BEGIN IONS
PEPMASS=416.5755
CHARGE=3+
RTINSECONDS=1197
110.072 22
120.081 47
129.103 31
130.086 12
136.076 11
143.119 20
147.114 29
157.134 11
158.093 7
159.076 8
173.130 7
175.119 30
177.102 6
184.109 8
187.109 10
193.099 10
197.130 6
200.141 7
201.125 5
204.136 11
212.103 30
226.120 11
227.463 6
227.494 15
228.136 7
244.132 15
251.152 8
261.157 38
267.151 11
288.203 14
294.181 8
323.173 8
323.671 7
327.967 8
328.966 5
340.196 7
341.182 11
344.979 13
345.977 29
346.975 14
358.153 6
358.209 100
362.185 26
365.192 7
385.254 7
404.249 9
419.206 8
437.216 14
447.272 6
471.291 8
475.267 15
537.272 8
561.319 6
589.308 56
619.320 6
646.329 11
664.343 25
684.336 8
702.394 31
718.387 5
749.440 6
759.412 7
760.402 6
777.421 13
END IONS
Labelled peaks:
m/z 147.114: y1
m/z 261.157: y2
m/z 358.209: y3
m/z 471.291: y4
m/z 437.216: b3
m/z 664.343: b5
m/z 777.421: b6
m/z 129.103: y1-H2O
m/z 130.086: y1-NH3
m/z 244.132: y2-NH3
m/z 341.182: y3-NH3
m/z 419.206: b3-H2O
m/z 646.329: b5-H2O
m/z 323.671: b5-H2O²⁺
m/z 759.412: b6-H2O
m/z 760.402: b6-NH3
m/z 159.076: a1
m/z 365.192: int(HIN)
m/z 110.072: immonium H
Matches:
1. [+57.0215]-ELHINLIPNK	35%
2. ELH[+57.0215]INLIPNK	25%
3. E[+57.0215]LHINLIPNK	10%
The peaks do not settle the modification site.
Observed mass: 1246.705 Da

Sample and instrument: The sample analysed here came from Homo sapiens. Digested with trypsin. Fragmentation: HCD; instrument: Q Exactive HF.